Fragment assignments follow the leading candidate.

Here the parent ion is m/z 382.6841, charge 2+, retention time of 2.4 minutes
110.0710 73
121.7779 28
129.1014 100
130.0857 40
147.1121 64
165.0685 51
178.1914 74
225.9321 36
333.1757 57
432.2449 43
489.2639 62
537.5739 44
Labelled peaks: [(147.11, "y1 +K"), (333.18, "y3 +GE"), (432.24, "y4 +V"), (489.26, "y5 +G"), (129.10, "y1-H2O"), (130.09, "y1-NH3")]
Matches: {"M[Oxidation]QGVGEK": "99%"}
Molecular formula: C30H53N9O12S
Explained intensity: 54%
Bonds covered: 4 of 6
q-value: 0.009
Measured neutral mass: 763.354 Da

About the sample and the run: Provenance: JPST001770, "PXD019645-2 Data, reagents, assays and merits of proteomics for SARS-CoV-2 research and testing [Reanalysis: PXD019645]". Digested with trypsin. Which instrument? Orbitrap Fusion Lumos.